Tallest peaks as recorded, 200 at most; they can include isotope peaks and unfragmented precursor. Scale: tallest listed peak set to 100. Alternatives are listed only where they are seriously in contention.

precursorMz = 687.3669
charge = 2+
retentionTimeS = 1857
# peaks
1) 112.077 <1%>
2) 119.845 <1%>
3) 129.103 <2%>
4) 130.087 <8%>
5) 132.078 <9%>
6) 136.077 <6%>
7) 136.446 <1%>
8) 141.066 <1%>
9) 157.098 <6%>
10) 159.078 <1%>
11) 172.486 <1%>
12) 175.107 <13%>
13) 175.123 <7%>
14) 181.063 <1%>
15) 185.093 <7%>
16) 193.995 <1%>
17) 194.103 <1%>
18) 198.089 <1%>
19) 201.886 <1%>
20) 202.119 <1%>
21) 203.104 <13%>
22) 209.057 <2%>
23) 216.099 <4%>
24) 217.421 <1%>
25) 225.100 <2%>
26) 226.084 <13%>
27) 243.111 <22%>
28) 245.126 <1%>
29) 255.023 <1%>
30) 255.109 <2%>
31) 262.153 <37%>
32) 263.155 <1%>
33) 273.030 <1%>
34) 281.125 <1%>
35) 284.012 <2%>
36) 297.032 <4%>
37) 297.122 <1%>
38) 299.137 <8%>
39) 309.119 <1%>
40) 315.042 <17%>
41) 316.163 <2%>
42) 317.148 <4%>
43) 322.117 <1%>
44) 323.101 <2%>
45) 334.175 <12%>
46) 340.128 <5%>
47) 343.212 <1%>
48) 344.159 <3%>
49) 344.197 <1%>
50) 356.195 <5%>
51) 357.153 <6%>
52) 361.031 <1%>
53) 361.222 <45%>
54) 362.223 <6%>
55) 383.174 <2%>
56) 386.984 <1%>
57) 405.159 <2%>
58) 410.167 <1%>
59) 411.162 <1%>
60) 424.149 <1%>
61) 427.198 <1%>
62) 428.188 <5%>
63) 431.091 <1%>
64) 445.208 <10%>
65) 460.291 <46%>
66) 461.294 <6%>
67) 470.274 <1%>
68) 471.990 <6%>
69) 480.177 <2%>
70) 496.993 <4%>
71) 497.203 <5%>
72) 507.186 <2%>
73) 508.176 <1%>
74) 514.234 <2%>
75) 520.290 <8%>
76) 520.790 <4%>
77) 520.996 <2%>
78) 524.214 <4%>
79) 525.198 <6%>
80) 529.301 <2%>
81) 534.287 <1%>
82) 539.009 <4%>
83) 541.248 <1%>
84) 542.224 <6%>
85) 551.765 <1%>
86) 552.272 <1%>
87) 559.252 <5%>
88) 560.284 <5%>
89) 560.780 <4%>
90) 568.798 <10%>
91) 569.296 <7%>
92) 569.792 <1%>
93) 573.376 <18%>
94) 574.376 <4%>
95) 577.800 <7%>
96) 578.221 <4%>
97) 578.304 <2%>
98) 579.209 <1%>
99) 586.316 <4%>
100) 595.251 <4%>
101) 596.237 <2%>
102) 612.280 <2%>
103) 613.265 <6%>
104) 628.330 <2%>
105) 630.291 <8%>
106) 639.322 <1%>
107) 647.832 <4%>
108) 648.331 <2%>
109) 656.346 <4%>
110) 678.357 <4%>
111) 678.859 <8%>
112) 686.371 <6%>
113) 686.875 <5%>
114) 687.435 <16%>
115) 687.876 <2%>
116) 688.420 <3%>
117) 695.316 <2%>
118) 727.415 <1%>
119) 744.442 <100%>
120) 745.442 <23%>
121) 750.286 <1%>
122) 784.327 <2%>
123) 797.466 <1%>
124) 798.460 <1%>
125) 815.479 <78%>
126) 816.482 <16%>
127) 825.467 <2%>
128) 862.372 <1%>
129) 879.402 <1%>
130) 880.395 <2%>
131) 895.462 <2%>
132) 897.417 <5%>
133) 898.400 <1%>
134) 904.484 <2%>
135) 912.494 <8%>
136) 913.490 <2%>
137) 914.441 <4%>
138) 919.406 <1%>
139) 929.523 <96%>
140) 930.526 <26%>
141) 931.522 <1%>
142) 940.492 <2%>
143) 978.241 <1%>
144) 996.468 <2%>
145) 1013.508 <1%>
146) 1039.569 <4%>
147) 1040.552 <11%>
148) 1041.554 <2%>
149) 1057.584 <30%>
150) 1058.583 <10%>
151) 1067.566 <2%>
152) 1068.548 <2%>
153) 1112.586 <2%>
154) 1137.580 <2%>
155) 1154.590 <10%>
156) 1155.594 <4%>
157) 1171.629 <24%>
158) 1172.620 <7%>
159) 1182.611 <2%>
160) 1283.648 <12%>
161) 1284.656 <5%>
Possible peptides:
#1 TTNQNAGNIVVSR (99%)
Mods: none
Elemental formula: C55H96N20O21
Error: +9.7 ppm
Share of listed intensity explained: 72%
Bonds covered: 10 of 12
Protein match: Noelin-2 (OLFM2, O95897)
Organism: Homo sapiens
Order not fixed by the main ion series: G7-N8
Matched peaks:
ion	m/z
y1	175.12
y2	262.15
y3	361.22
y4	460.29
y5	573.38
y7	744.44
y8	815.48
y9	929.52
y10	1057.58
y10^2	529.30
y11	1171.63
y11^2	586.32
b2	203.10
b3	317.15
b4	445.21
b5	559.25
b6	630.29
b9	914.44
b10	1013.51
b11	1112.59
y2-NH3	245.13
y3-H2O	343.21
y3-NH3	344.20
y7-NH3	727.42
y8-H2O	797.47
y8-NH3	798.46
y9-NH3	912.49
y10-H2O	1039.57
y10-NH3	1040.55
y10-H2O^2	520.29
y11-NH3	1154.59
y11-NH3^2	577.80
y12-NH3^2	628.33
b2-H2O	185.09
b3-H2O	299.14
b4-H2O	427.20
b5-NH3	542.22
b6-H2O	612.28
b6-NH3	613.27
b8-NH3	784.33
b9-NH3	897.42
a2	175.11
parent-H2O^2	678.36
internal-TN-H2O	198.09
internal-TN	216.10
internal-NQ	243.11
internal-TNQ	344.16
internal-AGNI	356.20
internal-NQN	357.15
y2 iso1	263.16
y3 iso1	362.22
y4 iso1	461.29
y10-H2O^2 iso1	520.79
y5 iso1	574.38
y11-NH3^2 iso1	578.30
y7 iso1	745.44
y8 iso1	816.48
y9-NH3 iso1	913.49
y9 iso1	930.53
y9 iso2	931.52
y10-NH3 iso1	1041.55
y10 iso1	1058.58
y11-NH3 iso1	1155.59

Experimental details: Source organism: Homo sapiens. Spectra were acquired by HCD fragmentation.